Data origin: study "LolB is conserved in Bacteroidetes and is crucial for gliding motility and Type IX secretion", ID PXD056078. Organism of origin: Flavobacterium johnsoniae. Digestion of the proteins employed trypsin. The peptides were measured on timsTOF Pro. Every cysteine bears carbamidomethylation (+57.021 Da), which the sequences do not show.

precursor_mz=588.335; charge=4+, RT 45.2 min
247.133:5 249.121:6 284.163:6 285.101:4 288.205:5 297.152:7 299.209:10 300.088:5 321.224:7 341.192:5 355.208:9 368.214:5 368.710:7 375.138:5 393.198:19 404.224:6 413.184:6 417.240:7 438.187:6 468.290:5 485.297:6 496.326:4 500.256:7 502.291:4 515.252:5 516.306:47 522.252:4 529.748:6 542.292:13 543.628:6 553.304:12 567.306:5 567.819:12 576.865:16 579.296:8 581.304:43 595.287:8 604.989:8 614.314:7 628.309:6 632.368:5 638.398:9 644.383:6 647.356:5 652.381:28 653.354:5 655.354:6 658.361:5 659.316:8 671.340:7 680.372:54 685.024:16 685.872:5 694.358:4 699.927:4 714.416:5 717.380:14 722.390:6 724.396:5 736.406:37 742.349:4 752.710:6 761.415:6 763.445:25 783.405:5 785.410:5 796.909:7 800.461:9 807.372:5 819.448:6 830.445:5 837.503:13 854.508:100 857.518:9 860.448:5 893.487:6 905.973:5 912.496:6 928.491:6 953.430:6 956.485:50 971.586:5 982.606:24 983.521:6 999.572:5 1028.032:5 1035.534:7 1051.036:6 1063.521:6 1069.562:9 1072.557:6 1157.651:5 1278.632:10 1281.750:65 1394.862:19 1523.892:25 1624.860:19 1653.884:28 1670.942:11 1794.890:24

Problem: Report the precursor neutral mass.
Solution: From (m/z − 1.00728) × 4 we get 2349.311 Da.

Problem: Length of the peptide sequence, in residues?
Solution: Peptide length = 20 residues.

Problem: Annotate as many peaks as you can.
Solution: 288.205 is y2 +IR; 417.240 is y3 +E; 516.306 is y4 +V; 644.383 is y5 +Q; 854.508 is y7 +PI; 982.606 is y8 +K; 576.865 is y10^2+ +GL; 1281.750 is y11 +E; 1394.862 is y12 +I; 1523.892 is y13 +E; 1670.942 is y14 +F; 355.208 is b3 +RPT; 581.304 is b5 +PE; 680.372 is b6 +V; 956.485 is b8 +FE; 1069.562 is b9 +I; 628.309 is b11^2+ +EG; 632.368 is y11-18^2+; 652.381 is a6; 928.491 is a8; 299.209 is int(GLK); 671.340 is int(PTPEVF)

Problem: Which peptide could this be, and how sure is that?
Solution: RPTPEVFEIEGLKPIQVEIR, 0.99

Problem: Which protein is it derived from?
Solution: Histidine ammonia-lyase (SAMN05444388_101840, A0A1M5HFV4), residues 166 to 185 (other genes whose proteins hold it: 1).

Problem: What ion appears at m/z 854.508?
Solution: Assignment for m/z 854.508: y7, i.e. the last 7 residues (PIQVEIR), charge 1+.

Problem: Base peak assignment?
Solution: The ion at m/z 854.508 is y7, corresponding to the last 7 residues (PIQVEIR), charge 1+.

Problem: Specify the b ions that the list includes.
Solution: b3, b5, b6, b8, b9 and b11.